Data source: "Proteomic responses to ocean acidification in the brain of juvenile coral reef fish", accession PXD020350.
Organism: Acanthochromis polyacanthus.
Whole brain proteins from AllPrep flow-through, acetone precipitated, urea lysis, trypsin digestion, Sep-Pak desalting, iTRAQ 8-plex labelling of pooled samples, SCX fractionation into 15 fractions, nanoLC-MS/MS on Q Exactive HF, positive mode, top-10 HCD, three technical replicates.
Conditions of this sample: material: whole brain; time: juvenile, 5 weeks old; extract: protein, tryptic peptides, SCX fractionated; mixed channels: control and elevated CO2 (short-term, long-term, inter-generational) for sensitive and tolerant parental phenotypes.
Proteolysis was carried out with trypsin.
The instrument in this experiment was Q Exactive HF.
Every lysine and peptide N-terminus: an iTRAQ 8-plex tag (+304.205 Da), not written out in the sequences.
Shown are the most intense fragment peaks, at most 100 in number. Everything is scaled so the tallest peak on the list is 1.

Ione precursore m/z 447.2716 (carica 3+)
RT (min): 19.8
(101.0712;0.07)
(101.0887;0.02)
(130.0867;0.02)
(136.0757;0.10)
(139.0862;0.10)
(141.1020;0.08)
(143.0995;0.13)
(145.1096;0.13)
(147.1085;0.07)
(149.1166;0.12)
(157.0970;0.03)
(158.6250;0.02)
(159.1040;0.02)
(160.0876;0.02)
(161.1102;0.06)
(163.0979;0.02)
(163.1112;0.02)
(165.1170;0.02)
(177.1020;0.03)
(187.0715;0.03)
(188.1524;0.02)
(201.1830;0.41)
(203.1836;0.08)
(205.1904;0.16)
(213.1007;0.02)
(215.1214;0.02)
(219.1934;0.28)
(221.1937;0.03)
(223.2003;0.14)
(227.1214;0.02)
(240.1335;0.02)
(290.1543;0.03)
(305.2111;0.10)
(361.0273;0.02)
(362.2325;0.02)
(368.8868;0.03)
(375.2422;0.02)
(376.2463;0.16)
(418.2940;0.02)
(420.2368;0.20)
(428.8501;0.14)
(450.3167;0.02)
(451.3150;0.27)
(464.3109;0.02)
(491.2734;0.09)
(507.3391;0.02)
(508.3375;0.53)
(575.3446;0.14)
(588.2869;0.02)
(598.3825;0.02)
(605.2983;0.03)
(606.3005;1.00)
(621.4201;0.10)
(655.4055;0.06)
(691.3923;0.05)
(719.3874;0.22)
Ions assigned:
y1 +K	451.32
y2 +G	508.34
y3 +L	621.42
b1 +D	420.24
b2 +A	491.27
b3 +D	606.30
b4 +I	719.39
b3-H2O	588.29
a4	691.39
int. AD	187.07
whole tag	305.21
Peptide call: DADILGK
Est. probability: 99%
Lower-ranked matches: none in contention
Molecular formula: C45[13C]14H102N14[15N]2O18
Calculated monoisotopic mass: 1338.7968 Da
Cleavages seen: 6 of 6
Protein's organism: Acanthochromis polyacanthus
Neutral mass: 1338.793 Da